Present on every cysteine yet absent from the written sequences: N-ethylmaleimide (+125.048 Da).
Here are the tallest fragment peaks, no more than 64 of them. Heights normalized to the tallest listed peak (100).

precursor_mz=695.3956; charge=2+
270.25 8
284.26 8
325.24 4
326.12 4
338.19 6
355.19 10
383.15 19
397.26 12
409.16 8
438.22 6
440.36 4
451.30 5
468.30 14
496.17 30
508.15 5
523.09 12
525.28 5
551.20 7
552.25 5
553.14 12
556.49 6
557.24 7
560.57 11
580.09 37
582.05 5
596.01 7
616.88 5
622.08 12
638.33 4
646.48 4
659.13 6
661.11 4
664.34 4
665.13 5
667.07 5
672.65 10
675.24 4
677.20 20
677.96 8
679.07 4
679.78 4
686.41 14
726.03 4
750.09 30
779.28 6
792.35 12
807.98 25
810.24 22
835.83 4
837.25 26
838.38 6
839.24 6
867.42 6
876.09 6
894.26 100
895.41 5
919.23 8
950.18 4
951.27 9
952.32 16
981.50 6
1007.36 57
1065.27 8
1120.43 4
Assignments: 409.16: y3 +YAR; 523.09: y4 +N; 580.09: y5 +G; 750.09: y7 +GL; 837.25: y8 +S; 894.26: y9 +G; 1007.36: y10 +L; 1120.43: y11 +I; 560.57: y11^2; 383.15: b4; 496.17: b5 +L; 553.14: b6 +G; 810.24: b9 +SGL; 867.42: b10 +G; 981.50: b11 +N; 675.24: y6-18; 792.35: b9-18; 355.19: a4; 525.28: a6; 686.41: prec-18^2; 838.38: y8+i; 895.41: y9+i
Call: VGLILGSGLGNYAR - 0.99
Modifications: none; Error: -0.7 ppm; Explained intensity: 59%; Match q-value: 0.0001; Measured neutral mass: 1388.777 Da; Order not fixed by the main ion series: V1-L3, G8-L9, Y12-R14

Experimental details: The sample was digested using trypsin. The instrument was Orbitrap Fusion Lumos, and the fragmentation method was CID. MS2 resolution: low (0.5 m/z tolerance).